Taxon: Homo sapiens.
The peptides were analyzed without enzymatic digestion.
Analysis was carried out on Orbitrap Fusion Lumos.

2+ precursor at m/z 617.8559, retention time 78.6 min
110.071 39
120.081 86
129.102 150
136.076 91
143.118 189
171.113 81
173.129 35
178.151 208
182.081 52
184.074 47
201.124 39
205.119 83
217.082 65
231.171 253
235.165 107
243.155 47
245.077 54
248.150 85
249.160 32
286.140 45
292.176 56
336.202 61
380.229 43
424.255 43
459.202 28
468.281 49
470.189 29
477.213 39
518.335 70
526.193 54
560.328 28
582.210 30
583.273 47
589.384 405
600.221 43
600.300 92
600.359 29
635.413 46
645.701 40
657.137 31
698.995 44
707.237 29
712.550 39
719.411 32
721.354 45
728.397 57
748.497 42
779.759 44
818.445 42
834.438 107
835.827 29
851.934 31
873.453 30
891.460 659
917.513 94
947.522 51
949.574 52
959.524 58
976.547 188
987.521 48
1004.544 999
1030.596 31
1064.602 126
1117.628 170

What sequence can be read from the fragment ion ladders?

Taking the precursor at m/z 617.8559 with its charge of 2+, we get a neutral mass of 1233.697 Da.

y fragments, read from the C-terminus, starting with one water and one proton (19.018):
y2 231.171: +212.153 = a gap consistent with L/I + V
y? 635.413: +404.242 = a stretch that the mass alone does not identify
y? 748.497: +113.084 = L/I
y? 949.574: +201.077 = a gap consistent with N + S
y? 1064.602: +115.028 = D
End of the y ladder to MH+: 170.10 = a gap consistent with A + V, or G + L/I

b ions in order from the N-terminus, measured from a proton (1.007):
b2 171.113: +170.106 = a gap consistent with A + V, or G + L/I
b3 286.140: +115.027 = D
b? 600.300: +314.160 = a gap consistent with K + W
b? 728.397: +128.097 = K
b? 891.460: +163.063 = Y
b? 1004.544: +113.084 = L/I
b? 1117.628: +113.084 = L/I
Whole peptide (MH+, less water) minus the last b ion: 99.07 = V

Partial sequence: (170.106 Da)D(201.077 Da)LKYLLV. Mass does not tell L from I, so L stands for either.

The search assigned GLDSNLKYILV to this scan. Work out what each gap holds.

The gap of 170.106 is GL, calculated 170.106.
The gap of 201.077 is SN, calculated 201.075.
Calculated mass 1233.697 Da; observed 1233.697 Da.

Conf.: secure
Fragment assignments: b9 (1004.544) | b8 (891.460) | y2 (231.171) | a2 (143.118) | a9 (976.547) | b10 (1117.628) | y9 (1064.602) | b6 (600.300) | imm Y (136.076) | b2 (171.113) | LKYI internal (518.335) | b7 (728.397) | y8 (949.574) | b9-NH3 (987.521) | b6-NH3 (583.273) | y5 (635.413) | b3 (286.140) | y6 (748.497) | b8-H2O (873.453) | b5-NH3 (470.189)